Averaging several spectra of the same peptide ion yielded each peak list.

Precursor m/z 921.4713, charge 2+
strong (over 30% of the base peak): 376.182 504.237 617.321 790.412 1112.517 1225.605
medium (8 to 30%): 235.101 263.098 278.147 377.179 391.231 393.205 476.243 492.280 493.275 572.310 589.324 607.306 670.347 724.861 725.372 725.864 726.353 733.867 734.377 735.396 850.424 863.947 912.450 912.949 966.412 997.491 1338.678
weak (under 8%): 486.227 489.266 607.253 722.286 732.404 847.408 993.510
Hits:
- DFLQIIDFDKDTIMK (confidence 99%)
Monoisotopic mass: 1840.9281 Da
Matched intensity: 86%
What each peak is: {"y2 +MK": 278.15, "y3 +I": 391.23, "y4 +T": 492.28, "y5 +D": 607.31, "y6 +K": 735.40, "y7 +D": 850.42, "y8 +F": 997.49, "y9 +D": 1112.52, "y10 +I": 1225.61, "y11 +I": 1338.68, "y12^2+ +Q": 733.87, "y13^2+ +L": 790.41, "y14^2+ +F": 863.95, "b2 +DF": 263.10, "b3 +L": 376.18, "b4 +Q": 504.24, "b5 +I": 617.32, "b12^2+": 726.35, "y12-18^2+": 724.86, "b4-18": 486.23, "a2": 235.10, "a4": 476.24, "a5": 589.32, "prec-18^2+": 912.45, "prec-17^2+": 912.95, "int(IIDF)": 489.27, "b3 isotope": 377.18, "y4 isotope": 493.28, "y12^2+ isotope": 734.38}

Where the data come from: Taxonomy: Zea mays. Method used for fragmentation: CID.